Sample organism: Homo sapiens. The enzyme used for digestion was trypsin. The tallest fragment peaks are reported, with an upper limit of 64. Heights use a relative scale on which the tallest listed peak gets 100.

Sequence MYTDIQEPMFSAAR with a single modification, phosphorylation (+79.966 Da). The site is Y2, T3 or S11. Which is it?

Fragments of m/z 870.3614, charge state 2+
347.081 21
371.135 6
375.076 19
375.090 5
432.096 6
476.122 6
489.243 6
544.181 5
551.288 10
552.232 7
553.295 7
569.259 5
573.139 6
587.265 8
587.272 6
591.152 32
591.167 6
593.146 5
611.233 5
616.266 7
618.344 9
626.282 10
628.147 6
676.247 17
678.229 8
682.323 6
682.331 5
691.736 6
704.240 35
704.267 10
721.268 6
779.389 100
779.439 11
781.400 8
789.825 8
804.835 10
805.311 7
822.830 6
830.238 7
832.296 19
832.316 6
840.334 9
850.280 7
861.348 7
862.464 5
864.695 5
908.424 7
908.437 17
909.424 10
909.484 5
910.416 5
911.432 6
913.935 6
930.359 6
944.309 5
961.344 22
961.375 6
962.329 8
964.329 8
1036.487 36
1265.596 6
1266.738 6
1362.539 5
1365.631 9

Site: Y2. Peptide: MY(ph)TDIQEPMFSAAR. b2 at 375.076 and y12 at 1365.631 will fit Y2 but will not fit T3. A modification at Y2 accounts for b5 at 704.240, y7 at 779.389 and y9 at 1036.487, whereas one at S11 does not.

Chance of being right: 99%
Fragment assignments:
y5 551.288
y6 +M 682.331
y7 +P 779.389
y8 +E 908.424
y9 +Q 1036.487
y12 +TDI 1365.631
y13++ +Y(ph) 804.835
b2 +MY(ph) 375.076
b3 +T 476.122
b4 +D 591.152
b5 +I 704.240
b6 +Q 832.296
b7 +E 961.344
b4-H2O 573.139
b7-NH3 944.309
a2 347.081
p-H2O++ 861.348